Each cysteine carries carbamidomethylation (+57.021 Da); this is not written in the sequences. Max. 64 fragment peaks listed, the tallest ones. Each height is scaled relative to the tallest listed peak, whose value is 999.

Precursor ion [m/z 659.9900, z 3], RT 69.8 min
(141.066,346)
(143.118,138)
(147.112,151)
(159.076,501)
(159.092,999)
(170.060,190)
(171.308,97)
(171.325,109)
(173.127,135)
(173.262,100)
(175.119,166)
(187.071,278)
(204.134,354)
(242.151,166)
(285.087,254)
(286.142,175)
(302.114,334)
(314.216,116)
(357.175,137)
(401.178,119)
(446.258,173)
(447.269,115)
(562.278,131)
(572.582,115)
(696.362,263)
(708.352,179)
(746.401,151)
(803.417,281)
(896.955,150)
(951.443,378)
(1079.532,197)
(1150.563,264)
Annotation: 147.112 (y1 +K) | 204.134 (y2 +G) | 446.258 (y4 +LE) | 708.352 (y6 +FD) | 951.443 (y8 +NE) | 1079.532 (y9 +K) | 1150.563 (y10 +A) | 696.362 (y13²⁺ +AAV) | 803.417 (y15²⁺ +DV) | 187.071 (b2 +GE) | 562.278 (b11-H2O²⁺) | 159.076 (a2) | 242.151 (internal-VAA) | 302.114 (internal-WD) | 357.175 (internal-DVAA) | 401.178 (internal-WDV) | 159.092 (immonium W)
Best candidate: GEWDVAAVAKNEFDLEGK
Probability correct: 0.99
Lower-ranked matches: n/a
Mods: none | Formula: C88H132N22O30 | Calculated mass: 1976.9480 Da | Error: +0.1 ppm | Intensity explained: 68% | Bond coverage: 10 of 17 | Species: Aspergillus brasiliensis | Order taken from the database: G1-E2, D4-V5, A6-V8, N11-E12, F13-D14, L15-E16

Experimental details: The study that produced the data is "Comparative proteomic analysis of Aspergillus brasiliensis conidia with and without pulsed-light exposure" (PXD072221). Sample organism: Aspergillus brasiliensis CBS 101740. Protein cleavage by trypsin. Note that the instrument was Q Exactive HF.